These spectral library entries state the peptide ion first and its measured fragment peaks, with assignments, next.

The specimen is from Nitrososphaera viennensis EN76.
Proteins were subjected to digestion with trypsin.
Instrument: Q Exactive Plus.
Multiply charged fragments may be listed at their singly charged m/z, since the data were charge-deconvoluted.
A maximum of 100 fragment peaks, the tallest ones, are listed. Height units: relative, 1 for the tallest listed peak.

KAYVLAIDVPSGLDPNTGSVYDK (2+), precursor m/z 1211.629
197.165 = 0.024
235.107 = 0.011 int AY
263.140 = 0.012 int YV
300.306 = 0.010
334.176 = 0.051 int AYV
363.203 = 0.045 b(3)
376.225 = 0.025 int YVL
408.403 = 0.010
425.202 = 0.056 y(3)
434.278 = 0.048 a(4)
447.261 = 0.071 int AYVL
462.271 = 0.118 b(4)
470.224 = 0.023 int PSGLD
512.306 = 0.013
518.297 = 0.028
533.309 = 0.016
547.357 = 0.031 a(5)
556.273 = 0.013 int PNTGSV
575.354 = 0.167 b(5)
618.398 = 0.030 a(6)
646.393 = 0.297 b(6)
668.327 = 0.048 y(6)
676.374 = 0.011
719.333 = 0.014
731.486 = 0.032 a(7)
759.478 = 0.308 b(7)
769.375 = 0.014 y(7)
834.365 = 0.027
860.490 = 0.055
874.504 = 0.343 b(8)
945.581 = 0.057 a(9)
962.449 = 0.070 y(9)-H2O
973.573 = 0.529 b(9)
980.469 = 1.000 y(9)
1095.491 = 0.090 y(10)
1140.541 = 0.011
1208.590 = 0.012 y(11)
1266.592 = 0.011
1303.587 = 0.045
1313.136 = 0.011
1322.584 = 0.013
1327.768 = 0.024 b(13)
1352.646 = 0.025 y(13)
1431.677 = 0.034 y(14)-H2O
1442.786 = 0.112 b(14)
1449.688 = 0.996 y(14)
1548.762 = 0.152 y(15)
1663.776 = 0.308 y(16)
1776.845 = 0.106 y(17)
1777.879 = 0.080
1847.909 = 0.055 y(18)
1848.897 = 0.100 y(18) 13C
1855.554 = 0.011
1960.975 = 0.026 y(19)
1961.994 = 0.050 y(19) 13C
2422.231 = 0.259
Reliability: almost certain

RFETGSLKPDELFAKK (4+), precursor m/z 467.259
129.102 = 1.000 y(1)-H2O
130.086 = 0.030 y(1)-NH3
147.112 = 0.049 y(1)
154.686 = 0.027
185.091 = 0.036 int PD-CO
200.139 = 0.043 int AK
213.087 = 0.082 int PD
223.123 = 0.086
258.633 = 0.037 b(4)-H2O^2+
275.207 = 0.105 y(2)
304.177 = 0.200 b(2)
327.236 = 0.029
342.128 = 0.098 int PDE
346.244 = 0.192 y(3)
392.325 = 0.029
405.228 = 0.027 a(3)
433.219 = 0.215 b(3)
479.247 = 0.030
493.315 = 0.489 y(4)
517.259 = 0.030
534.264 = 0.040 b(4)
591.289 = 0.098 b(5)
616.818 = 0.036
640.555 = 0.033
644.340 = 0.031
763.417 = 0.039
791.411 = 0.172 b(7)
792.400 = 0.056
808.436 = 0.041
919.492 = 0.052 b(8)
947.515 = 0.146 y(8)
1055.341 = 0.032
1119.812 = 0.031
Reliability: almost certain